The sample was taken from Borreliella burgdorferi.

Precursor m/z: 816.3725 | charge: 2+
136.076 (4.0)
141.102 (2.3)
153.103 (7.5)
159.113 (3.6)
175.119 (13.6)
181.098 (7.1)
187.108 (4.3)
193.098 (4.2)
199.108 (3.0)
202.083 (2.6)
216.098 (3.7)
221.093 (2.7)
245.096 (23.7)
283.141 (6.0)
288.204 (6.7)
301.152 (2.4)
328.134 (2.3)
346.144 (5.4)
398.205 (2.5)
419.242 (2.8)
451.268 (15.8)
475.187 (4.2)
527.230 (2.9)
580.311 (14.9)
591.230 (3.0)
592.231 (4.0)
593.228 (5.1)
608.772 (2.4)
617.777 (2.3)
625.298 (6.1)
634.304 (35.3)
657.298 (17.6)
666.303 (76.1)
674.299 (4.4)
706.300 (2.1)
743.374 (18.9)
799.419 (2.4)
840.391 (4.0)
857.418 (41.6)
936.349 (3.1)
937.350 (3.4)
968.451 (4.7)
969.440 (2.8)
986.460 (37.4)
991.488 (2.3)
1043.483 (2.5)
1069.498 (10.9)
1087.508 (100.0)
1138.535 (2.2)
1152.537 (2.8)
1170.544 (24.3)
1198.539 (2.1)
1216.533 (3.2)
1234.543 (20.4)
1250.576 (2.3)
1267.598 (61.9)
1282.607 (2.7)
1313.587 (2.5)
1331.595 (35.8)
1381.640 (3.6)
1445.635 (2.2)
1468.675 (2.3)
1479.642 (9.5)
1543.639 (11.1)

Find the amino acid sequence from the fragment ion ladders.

With a charge of 2+, the precursor at m/z 816.3725 amounts to 1630.730 Da as a neutral molecule.

The y series goes from the C-terminus, and its starting value is water plus a proton (19.018):
y1 175.119: +156.101 = R
y2 288.204: +113.085 = L/I
y3 451.268: +163.064 = Y
y4 580.311: +129.043 = E
y5 743.374: +163.063 = Y
y6 857.418: +114.044 = N
y7 986.460: +129.042 = E
y8 1087.508: +101.048 = T
y9 1234.543: +147.035 = M(+15.99)
y10 1331.595: +97.052 = P
y11 1445.635: +114.040 = N
Intact peptide (MH+) less the final y ion: 186.10 = a mass that would fit S + V

Beginning at a proton (1.007), read the b ions from the N-terminus:
b2 187.108: +186.101 = a mass that would fit S + V
b3 301.152: +114.044 = N
b4 398.205: +97.053 = P

Together the steps give [186.101 Da]NPM[Oxidation]TENYEYLR, with each open stretch written as its mass. L is written for L/I.

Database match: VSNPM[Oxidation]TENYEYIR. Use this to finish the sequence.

VS weighs 186.100, for the gap of 186.101.
Its calculated mass is 1630.730 Da, and the precursor gives 1630.730.

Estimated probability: 0.99
Ion assignments:
* 136.076 = imm Y
* 159.113 = a2
* 175.119 = y1
* 187.108 = b2
* 202.083 = int(SN)
* 245.096 = int(PM[Oxidation])
* 283.141 = b3-H2O
* 288.204 = y2
* 301.152 = b3
* 328.134 = int(PM[Oxidation]T-H2O)
* 346.144 = int(PM[Oxidation]T)
* 398.205 = b4
* 451.268 = y3
* 475.187 = int(PM[Oxidation]TE)
* 527.230 = b5-H2O
* 580.311 = y4
* 608.772 = y9-H2O^2
* 617.777 = y9^2
* 634.304 = y10-CH4SO^2
* 657.298 = y10-H2O^2
* 666.303 = y10^2
* 743.374 = y5
* 840.391 = y6-NH3
* 857.418 = y6
* 968.451 = y7-H2O
* 969.440 = y7-NH3
* 986.460 = y7
* 1069.498 = y8-H2O
* 1087.508 = y8
* 1170.544 = y9-CH4SO
* 1216.533 = y9-H2O
* 1234.543 = y9
* 1267.598 = y10-CH4SO
* 1313.587 = y10-H2O
* 1331.595 = y10
* 1381.640 = y11-CH4SO
* 1445.635 = y11
* 1468.675 = y12-CH4SO